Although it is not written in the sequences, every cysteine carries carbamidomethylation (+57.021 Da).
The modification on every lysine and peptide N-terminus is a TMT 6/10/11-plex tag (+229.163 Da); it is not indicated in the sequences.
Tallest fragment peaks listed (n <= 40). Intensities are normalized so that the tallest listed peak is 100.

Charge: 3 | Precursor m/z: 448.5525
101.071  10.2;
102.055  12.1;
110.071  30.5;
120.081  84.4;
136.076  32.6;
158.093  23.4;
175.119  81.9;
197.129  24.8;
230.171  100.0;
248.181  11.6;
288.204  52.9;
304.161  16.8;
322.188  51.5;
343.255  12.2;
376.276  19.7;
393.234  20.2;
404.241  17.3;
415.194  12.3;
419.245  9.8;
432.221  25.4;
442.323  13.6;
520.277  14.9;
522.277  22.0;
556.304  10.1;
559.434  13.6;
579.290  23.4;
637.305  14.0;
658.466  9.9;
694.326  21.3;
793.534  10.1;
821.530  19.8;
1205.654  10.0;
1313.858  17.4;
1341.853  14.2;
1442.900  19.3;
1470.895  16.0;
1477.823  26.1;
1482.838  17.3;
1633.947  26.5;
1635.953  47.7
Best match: YEN(deam)GAFQER
How sure: confident, 99%
Close rivals: none
Elemental formula: C56[13C]4H87N14[15N]O20; Calculated mass: 1342.6356 Da; Mass error: +0.0 ppm; Cleavages seen: 8 of 8; Species: Homo sapiens; Order taken from the database: none
Identified fragments: Q immonium (101.071), E immonium (102.055), F immonium (120.081), Y immonium (136.076), y1-NH3 (158.093), y1 (175.119), whole tag (230.171), y2 (304.161), b1 (393.234), y3-NH3 (415.194), y3 (432.221), b2 (522.277), y4 (579.290), b3 (637.305), b4 (694.326)

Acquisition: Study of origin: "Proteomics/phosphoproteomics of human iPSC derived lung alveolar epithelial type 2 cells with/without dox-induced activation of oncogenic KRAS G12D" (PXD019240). Organism: Homo sapiens. Conditions of this sample: strain: iPSC line with NKX2-1 GFP and SFTPC tdTomato reporters; material: iPSC-derived alveolar epithelial type 2 cells; genotype: doxycycline-inducible KRAS G12D in AAVS1; extract: whole proteome; tmt mix: doxycycline vs vehicle. Proteins were subjected to digestion with trypsin. What were the spectra measured on? Q Exactive HF-X. Multiply charged fragments may be listed at their singly charged m/z, since the data were charge-deconvoluted.